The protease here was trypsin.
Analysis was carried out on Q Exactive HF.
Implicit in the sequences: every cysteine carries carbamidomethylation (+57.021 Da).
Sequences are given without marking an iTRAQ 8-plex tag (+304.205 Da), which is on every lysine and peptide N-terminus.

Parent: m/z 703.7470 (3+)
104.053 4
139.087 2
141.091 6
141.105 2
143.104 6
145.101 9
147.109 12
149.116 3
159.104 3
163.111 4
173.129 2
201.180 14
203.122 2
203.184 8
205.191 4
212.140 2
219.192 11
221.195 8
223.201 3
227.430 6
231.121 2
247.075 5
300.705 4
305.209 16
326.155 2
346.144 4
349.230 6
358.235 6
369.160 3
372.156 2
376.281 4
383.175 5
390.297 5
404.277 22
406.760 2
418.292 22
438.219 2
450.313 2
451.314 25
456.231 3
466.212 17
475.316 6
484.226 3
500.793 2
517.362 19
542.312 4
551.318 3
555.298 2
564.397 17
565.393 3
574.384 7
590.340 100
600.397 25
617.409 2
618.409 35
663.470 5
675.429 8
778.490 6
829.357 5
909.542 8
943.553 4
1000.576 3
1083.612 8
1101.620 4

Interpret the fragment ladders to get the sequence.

A neutral mass of 2108.219 Da follows from the precursor at m/z 703.7470 with charge 3+.

y series, C-terminal residue first, counted from water plus a proton (19.018):
y1 451.314: +432.296 = K(+304.21)
y2 564.397: +113.083 = L/I
y3 663.470: +99.073 = V
y4 778.490: +115.020 = D
y5 909.542: +131.052 = M
End of the y ladder to MH+: 1199.68 = a gap of unknown composition

b ions in order from the N-terminus, measured from a proton (1.007):
b1 404.277: +403.270 = V with the terminal +304.21
b2 517.362: +113.085 = L/I
b3 618.409: +101.047 = T
b ion 943.553: +325.144 = a gap of unknown composition
b ion 1000.576: +57.023 = G
b ion 1101.620: +101.044 = T

Across the two ladders, b 1101.620 to the complement of y 909.542: 99.07 = V

Together the steps give VLT[gap 325.144]GTVMDVLK, with each open stretch written as its mass. Read L as L or I.

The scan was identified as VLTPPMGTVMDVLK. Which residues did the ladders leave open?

PPM accounts for the 325.144 gap (calc. 325.146).
The peptide's calculated mass is 2108.220 Da.

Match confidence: almost certain, 99%
Peak identities: 451.314 [y1], 564.397 [y2], 663.470 [y3], 778.490 [y4], 909.542 [y5], 404.277 [b1], 517.362 [b2], 618.409 [b3], 943.553 [b6], 1000.576 [b7], 1101.620 [b8], 600.397 [b3-H2O], 1083.612 [b8-H2O], 376.281 [a1], 383.175 [internal PPMG], 104.053 [imm(M)], 305.209 [whole tag]